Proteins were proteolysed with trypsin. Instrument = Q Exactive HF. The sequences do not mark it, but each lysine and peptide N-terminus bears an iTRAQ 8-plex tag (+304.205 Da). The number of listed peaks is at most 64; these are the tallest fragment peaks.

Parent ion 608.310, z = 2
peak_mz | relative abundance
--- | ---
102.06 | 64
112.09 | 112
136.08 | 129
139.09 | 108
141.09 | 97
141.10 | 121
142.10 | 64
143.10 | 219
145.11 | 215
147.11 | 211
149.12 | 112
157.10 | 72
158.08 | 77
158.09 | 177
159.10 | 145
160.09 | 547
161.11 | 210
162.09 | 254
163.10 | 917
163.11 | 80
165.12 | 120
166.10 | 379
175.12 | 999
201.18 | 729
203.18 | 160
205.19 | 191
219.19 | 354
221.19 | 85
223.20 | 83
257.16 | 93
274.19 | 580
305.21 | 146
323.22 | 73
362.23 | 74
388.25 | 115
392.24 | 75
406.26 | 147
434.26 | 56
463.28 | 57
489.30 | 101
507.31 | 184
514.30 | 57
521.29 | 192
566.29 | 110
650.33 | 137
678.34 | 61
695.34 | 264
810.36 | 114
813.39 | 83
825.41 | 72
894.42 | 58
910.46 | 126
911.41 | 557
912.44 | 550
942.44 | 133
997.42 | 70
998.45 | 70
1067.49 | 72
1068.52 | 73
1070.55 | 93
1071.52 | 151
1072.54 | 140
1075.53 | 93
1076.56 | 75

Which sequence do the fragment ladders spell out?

The neutral mass calculated from the precursor m/z 608.310 and charge 2+ is 1214.605 Da.

y ions, from the C-terminus, starting at water plus a proton (19.018):
y1 175.12: +156.10 = R
y2 274.19: +99.07 = V
y4 566.29: +292.10 = a gap that fits E + Y (order open)
y5 695.34: +129.05 = E
y6 810.36: +115.02 = D
What remains between the final y ion and the whole peptide (MH+)? 405.25 = T with the terminal +304.21

For the b series, read from the N-terminus and start from a proton (1.007):
b1 406.26: +405.25 = T with the terminal +304.21
b2 521.29: +115.03 = D
b3 650.33: +129.04 = E
b4 813.39: +163.06 = Y
b5 942.44: +129.05 = E
The last b ion falls 255.16 short of MH+ minus water, which corresponds to a gap that fits R + V (order open)

With a calculated mass of 1214.609 Da, TDEYEVR is the matched peptide.

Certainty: 99%
Ions assigned:
imm E	102.06
imm R-NH3	112.09
imm Y	136.08
y1-NH3+	158.09
y1+	175.12
y2-NH3+	257.16
y2+	274.19
intact tag	305.21
b1+	406.26
b2+	521.29
y4+	566.29
b3+	650.33
y5+	695.34
y6+	810.36
b4+	813.39
b5+	942.44